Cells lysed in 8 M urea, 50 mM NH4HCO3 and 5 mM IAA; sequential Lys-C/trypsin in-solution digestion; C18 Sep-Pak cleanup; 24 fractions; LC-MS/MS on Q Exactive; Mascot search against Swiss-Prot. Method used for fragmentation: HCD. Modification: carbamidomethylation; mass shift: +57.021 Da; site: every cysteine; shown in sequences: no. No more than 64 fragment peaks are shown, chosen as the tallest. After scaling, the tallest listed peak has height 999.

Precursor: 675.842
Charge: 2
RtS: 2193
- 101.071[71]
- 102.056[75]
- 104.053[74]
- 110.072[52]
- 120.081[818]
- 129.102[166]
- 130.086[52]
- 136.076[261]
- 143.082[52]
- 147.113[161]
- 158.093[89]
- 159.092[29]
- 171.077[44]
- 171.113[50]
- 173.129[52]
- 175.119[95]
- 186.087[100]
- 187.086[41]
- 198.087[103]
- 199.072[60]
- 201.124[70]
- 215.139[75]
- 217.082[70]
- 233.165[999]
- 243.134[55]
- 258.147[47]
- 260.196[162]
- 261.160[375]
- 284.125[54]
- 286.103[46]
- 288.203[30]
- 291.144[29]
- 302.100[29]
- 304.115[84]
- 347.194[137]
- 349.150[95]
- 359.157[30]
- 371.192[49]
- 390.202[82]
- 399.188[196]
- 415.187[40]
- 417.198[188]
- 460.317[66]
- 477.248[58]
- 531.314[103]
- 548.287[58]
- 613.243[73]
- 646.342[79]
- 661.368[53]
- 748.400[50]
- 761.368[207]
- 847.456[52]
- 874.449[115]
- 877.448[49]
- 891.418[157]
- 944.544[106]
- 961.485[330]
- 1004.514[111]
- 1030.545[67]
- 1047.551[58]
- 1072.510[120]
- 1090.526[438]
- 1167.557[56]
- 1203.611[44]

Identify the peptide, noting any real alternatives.
FLESIDDALAEK
Confidence in the match: high, 99%

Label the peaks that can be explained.
147.113 -> y1, 347.194 -> y3, 531.314 -> y5, 646.342 -> y6, 761.368 -> y7, 874.449 -> y8, 961.485 -> y9, 1090.526 -> y10, 1203.611 -> y11, 261.160 -> b2, 390.202 -> b3, 891.418 -> b8, 129.102 -> y1-H2O, 130.086 -> y1-NH3, 258.147 -> y2-H2O, 1072.510 -> y10-H2O, 233.165 -> a2, 173.129 -> SI-CO internal, 199.072 -> ES-H2O internal, 201.124 -> SI internal, 215.139 -> LE-CO internal, 217.082 -> ES internal, 243.134 -> LE internal, 302.100 -> DDA internal, 371.192 -> DALA internal, 102.056 -> E immonium, 120.081 -> F immonium

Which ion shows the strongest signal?
The m/z 233.165 peak is a2, meaning the first 2 residues (FL), charge 1+, minus CO.

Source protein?
TGF-beta-activated kinase 1 and MAP3K7-binding protein 1 (TAB1, Q15750), residues 117 to 128.